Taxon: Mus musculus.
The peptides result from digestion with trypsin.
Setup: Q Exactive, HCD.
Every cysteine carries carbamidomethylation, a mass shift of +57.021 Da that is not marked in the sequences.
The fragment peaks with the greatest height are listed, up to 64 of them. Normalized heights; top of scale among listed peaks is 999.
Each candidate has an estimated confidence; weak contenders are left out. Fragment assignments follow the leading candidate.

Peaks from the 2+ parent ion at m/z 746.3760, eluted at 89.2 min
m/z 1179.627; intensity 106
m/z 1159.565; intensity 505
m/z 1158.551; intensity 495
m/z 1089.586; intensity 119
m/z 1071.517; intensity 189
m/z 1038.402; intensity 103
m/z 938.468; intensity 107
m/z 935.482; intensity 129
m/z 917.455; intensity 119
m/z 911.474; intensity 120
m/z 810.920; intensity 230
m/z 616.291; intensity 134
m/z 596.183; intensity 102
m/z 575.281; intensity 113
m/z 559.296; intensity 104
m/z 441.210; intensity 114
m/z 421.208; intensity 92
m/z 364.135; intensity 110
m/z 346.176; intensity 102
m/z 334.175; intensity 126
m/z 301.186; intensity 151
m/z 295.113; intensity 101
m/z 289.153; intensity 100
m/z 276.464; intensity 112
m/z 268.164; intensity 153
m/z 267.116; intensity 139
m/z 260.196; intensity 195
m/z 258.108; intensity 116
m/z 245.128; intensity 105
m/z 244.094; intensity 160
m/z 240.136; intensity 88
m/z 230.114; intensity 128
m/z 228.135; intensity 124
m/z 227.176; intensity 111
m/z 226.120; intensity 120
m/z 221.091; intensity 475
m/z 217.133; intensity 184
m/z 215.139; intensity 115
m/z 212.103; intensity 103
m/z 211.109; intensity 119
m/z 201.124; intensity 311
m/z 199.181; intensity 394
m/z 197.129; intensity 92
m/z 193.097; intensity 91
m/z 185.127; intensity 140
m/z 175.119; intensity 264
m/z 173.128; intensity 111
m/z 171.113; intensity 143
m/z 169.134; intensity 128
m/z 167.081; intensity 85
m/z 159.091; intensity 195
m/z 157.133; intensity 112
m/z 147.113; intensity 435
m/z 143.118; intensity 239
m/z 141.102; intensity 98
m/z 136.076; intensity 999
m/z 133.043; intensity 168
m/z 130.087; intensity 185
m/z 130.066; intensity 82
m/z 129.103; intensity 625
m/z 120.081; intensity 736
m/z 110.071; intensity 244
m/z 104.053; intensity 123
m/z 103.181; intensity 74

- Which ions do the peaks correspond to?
  Imm-Y at 136.076, Imm-F at 120.081, y1-18 at 129.103, y9 at 1158.551, b2 at 221.091, y1 at 147.113, y2 at 260.196, y8 at 1071.517, y1-17 at 130.087, Imm-C(cam) at 133.043, b3 at 334.175, b4 at 421.208, a2 at 193.097

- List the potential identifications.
  YGLSCEDFFILK (90%)

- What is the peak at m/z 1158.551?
  The peak at m/z 1158.551 is y9: the last 9 residues (SCEDFFILK), charge 1+.

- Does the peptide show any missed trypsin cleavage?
  Zero.

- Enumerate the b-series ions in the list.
  b2, b3 and b4.

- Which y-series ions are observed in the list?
  y1, y2, y8 and y9.